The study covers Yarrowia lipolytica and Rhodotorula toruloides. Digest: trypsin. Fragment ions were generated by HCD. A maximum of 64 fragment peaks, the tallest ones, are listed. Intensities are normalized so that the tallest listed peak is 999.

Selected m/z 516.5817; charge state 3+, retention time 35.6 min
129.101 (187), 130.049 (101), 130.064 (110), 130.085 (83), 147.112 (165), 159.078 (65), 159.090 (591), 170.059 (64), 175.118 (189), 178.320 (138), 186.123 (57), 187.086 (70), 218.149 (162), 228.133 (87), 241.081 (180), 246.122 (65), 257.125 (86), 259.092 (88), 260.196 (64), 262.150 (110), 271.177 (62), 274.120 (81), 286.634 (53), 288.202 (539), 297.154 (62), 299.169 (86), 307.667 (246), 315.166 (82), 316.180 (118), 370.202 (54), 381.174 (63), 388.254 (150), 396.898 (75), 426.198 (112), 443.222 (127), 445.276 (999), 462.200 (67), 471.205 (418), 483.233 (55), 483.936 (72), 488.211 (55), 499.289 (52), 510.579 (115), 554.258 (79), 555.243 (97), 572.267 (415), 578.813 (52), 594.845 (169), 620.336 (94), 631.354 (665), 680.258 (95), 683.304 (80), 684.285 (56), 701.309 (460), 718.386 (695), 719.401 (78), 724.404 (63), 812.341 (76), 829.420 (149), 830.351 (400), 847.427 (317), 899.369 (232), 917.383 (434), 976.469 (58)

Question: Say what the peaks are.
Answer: 445.28 is y5 | 718.39 is y7 | 631.35 is y6 | 159.09 is Imm-W | 701.31 is b6 | 917.38 is b8 | 572.27 is b5 | 830.35 is b7 | 847.43 is y8 | 307.67 is y6-NH3^2 | 899.37 is b8-H2O | 129.10 is y1-H2O | 241.08 is internal EE-H2O | 147.11 is y1 | 218.15 is y2 | 388.25 is y4 | 829.42 is y8-H2O | 443.22 is b4 | 316.18 is y6^2 | 510.58 is precursor-H2O^3 | 426.20 is b4-NH3 | 555.24 is b5-NH3 | 259.09 is internal EE | 228.13 is internal GGL | 299.17 is internal GGLA | 130.09 is y1-NH3 | 315.17 is b3 | 274.12 is internal SW | 683.30 is b6-H2O | 554.26 is b5-H2O | 812.34 is b7-H2O | 246.12 is internal SW-CO | 297.15 is b3-H2O | 976.47 is y9 | 186.12 is b2 | 684.29 is b6-NH3 | 286.63 is b5^2

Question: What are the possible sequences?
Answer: KGEQEEESWGGLAK
Confidence: 0.99
Other possibilities: -

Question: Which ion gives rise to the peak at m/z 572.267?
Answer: The ion b5 accounts for m/z 572.267: the first 5 residues (KGEQE), charge 1+.

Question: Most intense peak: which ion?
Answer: Ion y5 is the peak at m/z 445.276: the last 5 residues (GGLAK), charge 1+.

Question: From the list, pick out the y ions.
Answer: y1, y2, y4, y5, y6, y7, y8 and y9.